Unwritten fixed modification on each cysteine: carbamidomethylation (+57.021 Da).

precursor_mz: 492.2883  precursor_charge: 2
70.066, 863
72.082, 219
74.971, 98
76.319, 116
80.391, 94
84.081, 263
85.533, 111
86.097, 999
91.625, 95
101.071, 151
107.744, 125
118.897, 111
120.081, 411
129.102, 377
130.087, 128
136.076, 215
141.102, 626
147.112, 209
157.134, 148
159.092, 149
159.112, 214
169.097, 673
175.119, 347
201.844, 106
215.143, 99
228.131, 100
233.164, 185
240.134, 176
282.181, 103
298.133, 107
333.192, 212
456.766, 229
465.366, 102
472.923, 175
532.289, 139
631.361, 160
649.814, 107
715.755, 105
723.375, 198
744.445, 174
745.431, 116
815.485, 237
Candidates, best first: {"APALVAQWK": "confident"}
Modifications: none
Formula: C47H74N12O11
Precursor mass error: +2.1 ppm
Share of listed intensity explained: 64%
Bonds covered: 7 of 8
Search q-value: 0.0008
Protein match: Coatomer subunit beta' (ASPBRDRAFT_51863, A0A1L9UWZ5)
Protein positions: 766-774
Taxon: Aspergillus brasiliensis
Precursor neutral mass: 982.562 Da
Stretches of unproven order: A6-Q7
Annotation: 86.097 -> Imm-L/I; 70.066 -> Imm-P; 169.097 -> b2; 141.102 -> a2; 129.102 -> y1-18; 84.081 -> Imm-K-17; 815.485 -> y7; 456.766 -> y8(2+); 72.082 -> Imm-V; 333.192 -> y2; 147.112 -> y1; 240.134 -> b3; 744.445 -> y6; 631.361 -> y5; 101.071 -> Imm-Q; 159.092 -> Imm-W; 532.289 -> y4; 130.087 -> y1-17; 282.181 -> int(PAL)

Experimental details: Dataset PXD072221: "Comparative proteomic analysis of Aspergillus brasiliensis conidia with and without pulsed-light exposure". The sample was sourced from Aspergillus brasiliensis CBS 101740. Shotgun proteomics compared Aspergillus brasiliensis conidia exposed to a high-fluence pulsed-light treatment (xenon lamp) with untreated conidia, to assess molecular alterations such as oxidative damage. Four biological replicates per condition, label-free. Experimental condition: strain: CBS 101740; material: conidia; treatment: untreated control; dose: 0 J/cm2. Proteolytic enzyme: trypsin. The mass spectrometer was Q Exactive HF.